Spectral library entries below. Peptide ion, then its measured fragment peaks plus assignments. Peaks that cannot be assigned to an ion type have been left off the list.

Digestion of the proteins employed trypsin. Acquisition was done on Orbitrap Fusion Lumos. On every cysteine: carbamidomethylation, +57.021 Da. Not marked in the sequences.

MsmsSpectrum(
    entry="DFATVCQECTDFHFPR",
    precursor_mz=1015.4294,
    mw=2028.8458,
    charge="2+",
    Mz=np.array([417.176,703.366,235.107,263.103,272.170,1496.596,1208.512,1079.474,334.138,419.240,556.300,919.449,1336.568,289.096,818.391,516.240,435.186,175.119,133.043]),
    rel=np.array([999,990,964,953,709,687,648,626,455,404,291,273,221,204,195,184,181,145,88]),
    ion=["b4-H2O","y5","a2","b2","y2","y11","y9","y8","b3","y3","y4","y7","y10","int CQ","y6","b5-H2O","b4","y1","immonium C(cam)"]
)
Match confidence: 0.99

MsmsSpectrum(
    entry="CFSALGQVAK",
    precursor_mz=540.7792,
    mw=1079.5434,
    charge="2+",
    Mz=np.array([280.111,773.450,502.297,329.181,615.380,686.419,133.043,395.137,308.107,218.149,317.218,101.071,120.080,129.102,448.161,147.112,377.127,201.123,531.778,746.333]),
    rel=np.array([999,734,308,241,214,195,155,155,136,103,91,87,72,70,68,62,60,57,54,34]),
    ion=["a2","y8","y5","int SALG","y6","y7","a1","b3","b2","y2","y3","immonium Q","immonium F","y1-H2O","b4-H2O","y1","b3-H2O","y2-NH3","p-H2O(2+)","b7-H2O"]
)
Match confidence: 0.99